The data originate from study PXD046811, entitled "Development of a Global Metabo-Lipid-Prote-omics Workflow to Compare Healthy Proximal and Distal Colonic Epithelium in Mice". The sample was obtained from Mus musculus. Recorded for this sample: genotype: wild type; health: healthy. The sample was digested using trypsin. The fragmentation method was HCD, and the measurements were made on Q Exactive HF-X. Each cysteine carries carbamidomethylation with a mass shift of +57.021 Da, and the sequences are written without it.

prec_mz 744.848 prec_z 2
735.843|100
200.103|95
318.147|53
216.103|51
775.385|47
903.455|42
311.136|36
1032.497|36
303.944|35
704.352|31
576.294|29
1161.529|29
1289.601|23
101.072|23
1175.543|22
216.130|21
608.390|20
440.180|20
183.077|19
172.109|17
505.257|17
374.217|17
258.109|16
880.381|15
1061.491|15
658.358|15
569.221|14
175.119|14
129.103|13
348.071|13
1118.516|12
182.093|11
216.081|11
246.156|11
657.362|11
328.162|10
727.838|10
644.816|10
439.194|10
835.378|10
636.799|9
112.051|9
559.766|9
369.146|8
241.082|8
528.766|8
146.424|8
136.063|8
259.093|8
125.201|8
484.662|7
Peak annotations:
175.12,y1
246.16,y2
374.22,y3
505.26,y4
576.29,y5
704.35,y6
775.39,y7
903.46,y8
1032.50,y9
1161.53,y10
1289.60,y11
200.10,b2
328.16,b3
182.09,b2-H2O
183.08,b2-NH3
311.14,b3-NH3
439.19,b4-H2O
440.18,b4-NH3
569.22,b5-NH3
101.07,a1
172.11,a2
735.84,prec-H2O^2
241.08,internal EE-H2O
258.11,internal QE
259.09,internal EE
Rank 1: QAQEEQAQAMQAR [99%]
Mods: none; Theoretical neutral mass: 1487.6787 Da; Backbone bonds with an ion: 11 of 12; Protein: Laminin subunit beta-3 (Lamb3, Q61087); Species: Mus musculus; Order taken from the database: Q1-A2